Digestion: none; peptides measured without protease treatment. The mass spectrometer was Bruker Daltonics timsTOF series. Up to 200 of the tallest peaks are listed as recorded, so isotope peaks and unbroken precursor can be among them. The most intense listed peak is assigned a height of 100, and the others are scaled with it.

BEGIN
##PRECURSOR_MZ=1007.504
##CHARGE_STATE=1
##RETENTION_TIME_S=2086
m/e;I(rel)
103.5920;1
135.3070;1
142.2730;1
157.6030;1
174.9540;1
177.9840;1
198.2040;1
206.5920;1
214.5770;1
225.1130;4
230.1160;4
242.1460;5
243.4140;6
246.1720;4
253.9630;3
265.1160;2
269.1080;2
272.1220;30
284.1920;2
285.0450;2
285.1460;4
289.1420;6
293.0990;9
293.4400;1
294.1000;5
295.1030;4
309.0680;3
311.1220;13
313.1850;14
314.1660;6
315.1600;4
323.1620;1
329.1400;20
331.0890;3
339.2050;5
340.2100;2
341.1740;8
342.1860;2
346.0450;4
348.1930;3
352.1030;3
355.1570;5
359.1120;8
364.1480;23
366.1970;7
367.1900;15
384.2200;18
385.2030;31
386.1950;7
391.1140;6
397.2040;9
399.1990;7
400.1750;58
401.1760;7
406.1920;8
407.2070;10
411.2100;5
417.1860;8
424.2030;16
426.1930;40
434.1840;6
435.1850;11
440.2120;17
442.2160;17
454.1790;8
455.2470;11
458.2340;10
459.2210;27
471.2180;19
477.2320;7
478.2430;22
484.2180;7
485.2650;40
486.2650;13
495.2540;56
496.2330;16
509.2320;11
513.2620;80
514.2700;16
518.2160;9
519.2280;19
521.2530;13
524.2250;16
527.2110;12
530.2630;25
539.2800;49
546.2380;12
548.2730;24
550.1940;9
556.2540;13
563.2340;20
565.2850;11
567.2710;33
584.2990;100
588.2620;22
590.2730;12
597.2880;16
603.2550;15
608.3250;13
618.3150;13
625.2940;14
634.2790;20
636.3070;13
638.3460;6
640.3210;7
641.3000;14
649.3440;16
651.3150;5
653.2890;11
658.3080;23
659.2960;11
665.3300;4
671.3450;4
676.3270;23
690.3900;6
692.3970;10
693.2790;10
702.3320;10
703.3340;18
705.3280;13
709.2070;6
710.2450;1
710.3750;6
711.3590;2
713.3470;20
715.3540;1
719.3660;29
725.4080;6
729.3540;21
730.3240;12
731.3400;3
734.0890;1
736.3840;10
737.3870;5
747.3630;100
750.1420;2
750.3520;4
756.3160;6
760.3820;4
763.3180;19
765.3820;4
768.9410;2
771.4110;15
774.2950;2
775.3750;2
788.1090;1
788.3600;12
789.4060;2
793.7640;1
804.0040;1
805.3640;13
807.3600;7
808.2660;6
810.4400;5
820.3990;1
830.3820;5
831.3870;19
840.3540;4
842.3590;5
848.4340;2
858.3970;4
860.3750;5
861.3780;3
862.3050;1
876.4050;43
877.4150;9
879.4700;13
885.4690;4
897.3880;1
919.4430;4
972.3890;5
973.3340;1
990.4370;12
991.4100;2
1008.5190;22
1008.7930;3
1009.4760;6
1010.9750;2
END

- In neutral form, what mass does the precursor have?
  From (m/z − 1.00728) × 1 we get 1006.497 Da.

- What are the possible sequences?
  AEAQLAYEL - confident

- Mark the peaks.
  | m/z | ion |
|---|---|
| 424.20 | y3 |
| 608.33 | y5 |
| 736.38 | y6 |
| 272.12 | b3 |
| 400.18 | b4 |
| 513.26 | b5 |
| 584.30 | b6 |
| 747.36 | b7 |
| 876.41 | b8 |
| 406.19 | y3-H2O |
| 477.23 | y4-H2O |
| 789.41 | y7-H2O |
| 919.44 | y8-NH3 |
| 496.23 | b5-NH3 |
| 567.27 | b6-NH3 |
| 729.35 | b7-H2O |
| 858.40 | b8-H2O |
| 485.27 | a5 |
| 719.37 | a7 |
| 313.19 | internal AQL |
| 329.14 | internal EAQ |
| 348.19 | internal LAY |
| 364.15 | internal AYE |
| 384.22 | internal AQLA |
| 401.18 | b4 13C |
| 486.27 | a5 13C |
| 514.27 | b5 13C |
| 737.39 | y6 13C |
| 877.42 | b8 13C |

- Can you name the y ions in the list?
  y3, y5 and y6.